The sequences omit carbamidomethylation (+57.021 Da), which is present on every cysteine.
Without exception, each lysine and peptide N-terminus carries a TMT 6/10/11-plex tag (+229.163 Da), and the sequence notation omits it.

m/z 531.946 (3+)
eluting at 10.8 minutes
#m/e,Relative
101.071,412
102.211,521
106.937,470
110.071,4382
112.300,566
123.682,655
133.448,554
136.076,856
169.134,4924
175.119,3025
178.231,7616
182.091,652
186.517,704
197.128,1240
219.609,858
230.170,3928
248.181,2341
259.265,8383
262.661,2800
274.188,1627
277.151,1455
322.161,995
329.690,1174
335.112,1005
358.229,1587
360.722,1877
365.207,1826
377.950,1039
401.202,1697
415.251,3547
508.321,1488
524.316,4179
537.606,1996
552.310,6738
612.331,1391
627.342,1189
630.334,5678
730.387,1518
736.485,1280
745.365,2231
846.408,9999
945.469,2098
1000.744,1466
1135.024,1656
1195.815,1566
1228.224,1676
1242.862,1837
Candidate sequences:
1) QGHPVTDNQNVR	99%
Modified residues: only the fixed ones
Formula: C63[13C]4H109N22[15N]O22
Bonds covered: 9 of 11
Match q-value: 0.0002
Taxon: Bacillus subtilis
Measured neutral mass: 1592.816 Da
Residues the ladder does not order: N8-N10
Annotation: 101.071 (imm Q), 110.071 (imm H), 169.134 (internal PV-CO), 175.119 (y(1)), 197.128 (internal PV), 230.170 (intact tag), 274.188 (y(2)), 358.229 (b(1)), 415.251 (b(2)), 524.316 (a(3)), 552.310 (b(3)), 630.334 (y(5)), 745.365 (y(6)), 846.408 (y(7)), 945.469 (y(8))

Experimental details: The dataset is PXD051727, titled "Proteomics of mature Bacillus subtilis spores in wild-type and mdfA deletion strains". This one is from Bacillus subtilis PY79. Sample conditions: strain: PY79; material: mature spores; extract: high pH reversed-phase peptide fraction; fraction: 2. The proteins underwent trypsin digestion. Acquisition instrument: Orbitrap Fusion.